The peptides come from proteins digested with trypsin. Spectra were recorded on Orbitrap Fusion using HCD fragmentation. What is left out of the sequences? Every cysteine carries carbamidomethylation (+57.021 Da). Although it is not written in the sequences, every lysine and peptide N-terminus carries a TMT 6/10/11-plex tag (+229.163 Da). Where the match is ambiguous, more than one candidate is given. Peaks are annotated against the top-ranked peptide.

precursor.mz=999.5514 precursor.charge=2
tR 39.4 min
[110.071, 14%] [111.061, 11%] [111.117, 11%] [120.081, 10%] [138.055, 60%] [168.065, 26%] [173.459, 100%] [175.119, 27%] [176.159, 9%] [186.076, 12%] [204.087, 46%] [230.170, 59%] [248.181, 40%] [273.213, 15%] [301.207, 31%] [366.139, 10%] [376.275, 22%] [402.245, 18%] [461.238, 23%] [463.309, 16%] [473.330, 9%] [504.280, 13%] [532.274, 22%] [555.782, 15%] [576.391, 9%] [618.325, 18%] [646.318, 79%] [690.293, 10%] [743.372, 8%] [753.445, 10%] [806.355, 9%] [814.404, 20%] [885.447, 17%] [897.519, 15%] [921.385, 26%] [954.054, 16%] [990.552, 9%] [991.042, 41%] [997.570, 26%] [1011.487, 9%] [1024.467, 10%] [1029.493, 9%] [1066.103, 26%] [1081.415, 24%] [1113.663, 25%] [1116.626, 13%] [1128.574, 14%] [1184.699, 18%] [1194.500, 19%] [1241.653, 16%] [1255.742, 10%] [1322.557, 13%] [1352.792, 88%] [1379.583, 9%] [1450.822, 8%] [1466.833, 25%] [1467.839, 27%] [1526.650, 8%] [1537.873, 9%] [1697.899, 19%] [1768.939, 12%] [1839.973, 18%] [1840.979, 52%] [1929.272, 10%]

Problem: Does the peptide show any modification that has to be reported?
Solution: No, none to report.

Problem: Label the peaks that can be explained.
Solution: 175.119 [y1 +R], 402.245 [y3 +NL], 1113.663 [y10], 1184.699 [y11 +A], 1255.742 [y12 +A], 1352.792 [y13 +P], 1466.833 [y14 +N], 1537.873 [y15 +A], 1697.899 [y16 +C], 301.207 [b1 +A], 461.238 [b2 +C], 532.274 [b3 +A], 646.318 [b4 +N], 743.372 [b5 +P], 814.404 [b6 +A], 885.447 [b7 +A], 1029.493 [b9 +GS], 1128.574 [b10 +V], 1241.653 [b11 +I], 1011.487 [b9-H2O], 273.213 [a1], 504.280 [a3], 618.325 [a4], 990.552 [parent-H2O²⁺], 991.042 [parent-NH3²⁺], 230.170 [cleaved tag], 1467.839 [y14+i]

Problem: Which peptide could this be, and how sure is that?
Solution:
1. ACANPAAGSVILLENLR (0.99)

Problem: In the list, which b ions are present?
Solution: b1, b2, b3, b4, b5, b6, b7, b9, b10 and b11.